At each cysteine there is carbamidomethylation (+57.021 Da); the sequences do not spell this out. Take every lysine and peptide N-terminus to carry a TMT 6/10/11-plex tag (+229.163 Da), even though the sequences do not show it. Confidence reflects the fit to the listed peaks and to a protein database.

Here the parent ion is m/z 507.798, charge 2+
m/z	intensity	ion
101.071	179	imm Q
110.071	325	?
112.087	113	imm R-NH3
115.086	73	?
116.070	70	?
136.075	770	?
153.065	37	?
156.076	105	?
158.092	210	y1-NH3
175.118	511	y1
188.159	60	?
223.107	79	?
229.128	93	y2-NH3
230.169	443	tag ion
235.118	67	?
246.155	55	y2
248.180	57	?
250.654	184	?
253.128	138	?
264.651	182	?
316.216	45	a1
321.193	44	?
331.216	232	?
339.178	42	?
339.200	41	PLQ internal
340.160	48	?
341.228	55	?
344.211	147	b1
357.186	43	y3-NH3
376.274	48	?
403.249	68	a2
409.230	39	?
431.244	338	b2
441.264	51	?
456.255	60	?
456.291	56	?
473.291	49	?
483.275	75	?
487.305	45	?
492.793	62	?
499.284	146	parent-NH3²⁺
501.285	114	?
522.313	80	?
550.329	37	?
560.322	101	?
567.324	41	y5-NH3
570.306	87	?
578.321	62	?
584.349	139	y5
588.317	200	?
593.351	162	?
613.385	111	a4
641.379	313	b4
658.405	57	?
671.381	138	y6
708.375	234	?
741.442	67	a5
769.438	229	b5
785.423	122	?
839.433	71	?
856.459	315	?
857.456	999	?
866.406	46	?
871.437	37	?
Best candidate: NSPLQAR 99%
Chemical formula: C40[13C]4H76N13[15N]O13 | Calculated monoisotopic mass: 1013.5821 Da | Matched intensity: 37% | Bonds covered: 5 of 6 | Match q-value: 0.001 | Precursor neutral mass: 1013.581 Da | Order not fixed by the main ion series: P3-L4

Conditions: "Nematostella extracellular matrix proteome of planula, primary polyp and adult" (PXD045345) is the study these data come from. The analysed material came from Nematostella vectensis. The sample: material: decellularized mesoglea (extracellular matrix). Enzyme: trypsin. The data come from Q Exactive.